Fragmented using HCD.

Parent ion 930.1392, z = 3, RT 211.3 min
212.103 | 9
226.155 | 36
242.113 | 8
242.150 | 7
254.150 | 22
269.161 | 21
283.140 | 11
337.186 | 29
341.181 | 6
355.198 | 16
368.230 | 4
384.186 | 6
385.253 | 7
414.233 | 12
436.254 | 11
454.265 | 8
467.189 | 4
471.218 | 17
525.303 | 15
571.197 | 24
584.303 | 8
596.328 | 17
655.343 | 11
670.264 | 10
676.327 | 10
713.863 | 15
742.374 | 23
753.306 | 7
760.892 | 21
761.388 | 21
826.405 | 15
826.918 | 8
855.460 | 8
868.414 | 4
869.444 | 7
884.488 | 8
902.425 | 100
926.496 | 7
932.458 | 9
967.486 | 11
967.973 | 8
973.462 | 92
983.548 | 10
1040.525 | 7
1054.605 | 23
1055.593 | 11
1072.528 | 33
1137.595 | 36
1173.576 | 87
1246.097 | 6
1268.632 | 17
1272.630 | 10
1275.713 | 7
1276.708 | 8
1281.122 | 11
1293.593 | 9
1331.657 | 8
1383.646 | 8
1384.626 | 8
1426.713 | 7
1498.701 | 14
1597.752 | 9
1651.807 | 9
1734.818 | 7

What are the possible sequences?
1. KVADALTNAVAHVDDMPNALSALSDLH - 99%

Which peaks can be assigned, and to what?
242.15 = internal-AVA, 269.16 = y2, 283.14 = internal-PNA, 384.19 = y3, 414.23 = b4, 467.19 = internal-HVDD, 471.22 = y4, 584.30 = y5, 596.33 = b12²⁺, 655.34 = y6, 742.37 = y7, 760.89 = b15²⁺, 761.39 = b15²⁺+i, 826.41 = b16²⁺, 855.46 = y8, 884.49 = b9, 926.50 = y9, 967.49 = b19²⁺, 983.55 = b10, 1040.53 = y10, 1054.61 = b11, 1137.60 = y11, 1268.63 = y12, 1272.63 = y25-NH3²⁺, 1281.12 = y25²⁺, 1383.65 = y13, 1498.70 = y14, 1597.75 = y15, 1651.81 = b16, 1734.82 = y16

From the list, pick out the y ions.
y2, y3, y4, y5, y6, y7, y8, y9, y10, y11, y12, y13, y14, y15, y16 and y25.